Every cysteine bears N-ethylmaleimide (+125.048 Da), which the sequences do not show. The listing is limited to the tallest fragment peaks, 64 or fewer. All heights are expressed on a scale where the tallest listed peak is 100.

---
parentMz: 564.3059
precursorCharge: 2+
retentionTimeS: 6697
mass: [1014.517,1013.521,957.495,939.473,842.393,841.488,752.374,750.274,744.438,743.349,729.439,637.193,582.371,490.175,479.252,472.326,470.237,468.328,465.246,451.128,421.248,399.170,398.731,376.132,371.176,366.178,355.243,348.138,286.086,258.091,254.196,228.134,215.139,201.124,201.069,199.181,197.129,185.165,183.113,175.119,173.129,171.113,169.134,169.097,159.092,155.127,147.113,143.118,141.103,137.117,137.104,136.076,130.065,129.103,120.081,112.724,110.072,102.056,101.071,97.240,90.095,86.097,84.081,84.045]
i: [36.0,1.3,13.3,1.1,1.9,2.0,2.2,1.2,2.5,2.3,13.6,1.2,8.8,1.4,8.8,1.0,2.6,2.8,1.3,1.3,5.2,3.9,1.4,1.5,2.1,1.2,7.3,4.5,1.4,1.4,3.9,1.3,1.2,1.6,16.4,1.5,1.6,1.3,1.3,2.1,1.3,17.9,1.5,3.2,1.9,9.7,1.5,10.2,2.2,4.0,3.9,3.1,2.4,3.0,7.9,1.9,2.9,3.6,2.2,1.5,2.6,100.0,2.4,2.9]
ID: LGCFNLTVK[+8.0142]
Estimated confidence: almost certain
Alternatives: none
PTMs: a heavy SILAC label on K9; Elemental formula: C45[13C]6H82N10[15N]2O14S; Monoisotopic mass: 1126.5936 Da; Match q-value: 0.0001
Assignments: 86.097: immonium L/I; 120.081: immonium F; 137.117: y(1)-H2O; 143.118: a(2); 155.127: y(1); 171.113: b(2); 173.129: internal-TV-CO; 183.113: internal-TV-H2O; 197.129: internal-LT-H2O; 201.124: internal-TV; 215.139: internal-LT; 228.134: internal-NL; 254.196: y(2); 258.091: internal-GC-CO; 286.086: internal-GC; 348.138: internal-CF-CO; 355.243: y(3); 371.176: a(3); 376.132: internal-CF; 399.170: b(3); 468.328: y(4); 479.252: y(7)^2; 490.175: internal-CFN; 582.371: y(5); 729.439: y(6); 957.495: y(7); 1014.517: y(8)

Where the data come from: Source species: Drosophila melanogaster. The sample: strain: S2R+; material: cells; silac mix: Hakai knockdown (heavy) vs lacZ control knockdown (light), forward. The protease used was trypsin. Acquisition: HCD on Q Exactive Plus.